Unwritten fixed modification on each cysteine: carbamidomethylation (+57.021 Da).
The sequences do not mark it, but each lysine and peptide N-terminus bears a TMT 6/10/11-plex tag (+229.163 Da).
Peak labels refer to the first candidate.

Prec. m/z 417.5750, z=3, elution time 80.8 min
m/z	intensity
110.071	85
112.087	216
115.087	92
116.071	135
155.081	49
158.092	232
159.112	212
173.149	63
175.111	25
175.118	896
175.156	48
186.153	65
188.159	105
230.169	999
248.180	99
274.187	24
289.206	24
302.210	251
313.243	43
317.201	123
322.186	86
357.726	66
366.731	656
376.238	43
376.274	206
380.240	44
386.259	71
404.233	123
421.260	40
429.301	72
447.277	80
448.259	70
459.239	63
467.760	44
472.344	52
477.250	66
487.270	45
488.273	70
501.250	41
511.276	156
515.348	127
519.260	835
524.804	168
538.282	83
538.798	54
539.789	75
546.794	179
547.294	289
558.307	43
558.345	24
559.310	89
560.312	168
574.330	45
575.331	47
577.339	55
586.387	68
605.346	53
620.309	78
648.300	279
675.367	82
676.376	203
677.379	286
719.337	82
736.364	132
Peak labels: 175.118: y1 | 302.210: y3^2 | 366.731: y4^2 | 467.760: y6^2 | 317.201: b1 | 404.233: b2 | 519.260: b3 | 648.300: b4 | 719.337: b5 | 538.798: b6^2 | 158.092: y1-NH3 | 515.348: y2-NH3 | 586.387: y3-NH3 | 357.726: y4-H2O^2 | 501.250: b3-H2O | 289.206: a1 | 376.238: a2 | 620.309: a4 | 429.301: int. AK | 558.345: int. EAK | 112.087: immonium R-NH3 | 230.169: intact tag
Peptide: SSDEAKR - 99%
Calculated monoisotopic mass: 1249.7032 Da
Error: -0.0 ppm
Explained intensity: 57%
Bonds covered: 6 of 6
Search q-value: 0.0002
Observed mass: 1249.703 Da
Residues the ladder does not order: none

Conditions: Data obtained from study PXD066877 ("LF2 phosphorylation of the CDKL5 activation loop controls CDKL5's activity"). Species sampled: Chlamydomonas reinhardtii. For digestion, trypsin was used. Note that fragmentation was by HCD.